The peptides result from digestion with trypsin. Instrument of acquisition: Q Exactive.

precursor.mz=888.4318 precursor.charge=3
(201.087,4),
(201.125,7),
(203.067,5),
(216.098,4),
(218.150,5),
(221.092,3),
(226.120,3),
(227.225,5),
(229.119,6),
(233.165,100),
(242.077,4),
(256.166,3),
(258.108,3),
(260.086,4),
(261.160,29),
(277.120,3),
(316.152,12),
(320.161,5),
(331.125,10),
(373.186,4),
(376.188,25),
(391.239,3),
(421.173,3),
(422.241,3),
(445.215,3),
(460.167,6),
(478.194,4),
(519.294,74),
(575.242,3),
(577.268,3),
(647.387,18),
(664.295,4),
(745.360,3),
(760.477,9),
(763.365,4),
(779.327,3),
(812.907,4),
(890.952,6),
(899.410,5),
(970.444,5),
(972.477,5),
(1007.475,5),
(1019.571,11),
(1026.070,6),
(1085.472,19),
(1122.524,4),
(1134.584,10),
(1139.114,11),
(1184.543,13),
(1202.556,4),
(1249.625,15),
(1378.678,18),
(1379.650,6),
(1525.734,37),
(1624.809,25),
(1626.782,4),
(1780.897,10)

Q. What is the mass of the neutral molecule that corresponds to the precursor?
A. 2662.274 Da; that is (m/z − 1.00728) times 3.

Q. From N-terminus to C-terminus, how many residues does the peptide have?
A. A total of 24 residues.

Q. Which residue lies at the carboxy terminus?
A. K (lysine).

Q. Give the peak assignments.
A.
| m/z | ion |
|---|---|
| 201.087 | int(AE) |
| 201.125 | y2-NH3 |
| 203.067 | int(DS) |
| 216.098 | int(SGA) |
| 218.150 | y2 |
| 221.092 | int(YG) |
| 229.119 | int(LD) |
| 233.165 | a2 |
| 242.077 | int(DSG-H2O) |
| 256.166 | int(GVV) |
| 258.108 | int(GAE) |
| 260.086 | int(DSG) |
| 261.160 | b2 |
| 277.120 | int(FE) |
| 316.152 | int(LDS) |
| 320.161 | int(YGV) |
| 331.125 | int(DSGA) |
| 373.186 | int(PGFA) |
| 376.188 | b3 |
| 421.173 | int(GAEY) |
| 422.241 | y4 |
| 519.294 | y5 |
| 647.387 | y6 |
| 760.477 | y7 |
| 763.365 | y13++ |
| 812.907 | y14++ |
| 890.952 | y16++ |
| 972.477 | y17++ |
| 1019.571 | y9 |
| 1249.625 | y11 |
| 1378.678 | y12 |
| 1525.734 | y13 |
| 1624.809 | y14 |
| 1780.897 | y16 |

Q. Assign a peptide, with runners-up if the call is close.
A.
1) FLDSGAEYGVVFEDDMQLKPGFAK 99%

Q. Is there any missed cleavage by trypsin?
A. There are none.

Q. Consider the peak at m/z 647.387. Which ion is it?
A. mz=647.387; ion=y6; description=the last 6 residues (KPGFAK), charge 1+